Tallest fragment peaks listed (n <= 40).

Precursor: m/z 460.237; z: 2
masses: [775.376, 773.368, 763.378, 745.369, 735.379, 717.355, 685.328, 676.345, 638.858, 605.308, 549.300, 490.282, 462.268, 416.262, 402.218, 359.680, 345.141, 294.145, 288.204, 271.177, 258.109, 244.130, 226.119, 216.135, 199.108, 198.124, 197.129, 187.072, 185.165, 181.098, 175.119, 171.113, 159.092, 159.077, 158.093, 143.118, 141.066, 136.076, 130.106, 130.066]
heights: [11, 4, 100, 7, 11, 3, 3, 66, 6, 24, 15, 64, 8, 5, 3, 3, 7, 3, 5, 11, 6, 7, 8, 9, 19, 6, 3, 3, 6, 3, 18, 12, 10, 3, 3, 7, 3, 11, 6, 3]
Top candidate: [Carbamidomethyl]-VSADAMLR - probable
Modifications: carbamidomethylation on the N-terminus | Formula: C37H66N12O13S | Backbone bonds with an ion: 6 of 7 | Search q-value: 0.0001 | From protein: Troponin I, slow skeletal muscle (Tnni1, Q9WUZ5) | Residues: 118-125 | Taxon: Mus musculus
Matched peaks:
141.066,int SA-H2O
158.093,y1-NH3
159.077,int SA
175.119,y1
187.072,int AD
216.135,a2
226.119,b2-H2O
244.130,b2
258.109,int ADA
271.177,y2-NH3
288.204,y2
345.141,int SADA
402.218,y3-NH3
490.282,y4
605.308,y5
676.345,y6
763.378,y7

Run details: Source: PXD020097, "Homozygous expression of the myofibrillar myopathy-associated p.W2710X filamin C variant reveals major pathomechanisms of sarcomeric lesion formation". Derived from Mus musculus. Laser microdissection of type I and II soleus fiber sarcoplasm; formic acid lysis, reduction/alkylation, tryptic digestion; ~200 ng peptides on UltiMate 3000 nano LC coupled to Q Exactive, label-free DDA; Mascot search, spectral counting. Sample conditions: material: soleus muscle fiber sarcoplasm, laser-microdissected; extract: tryptic digest. Peptides were generated by digestion with trypsin. MS/MS acquired on Q Exactive.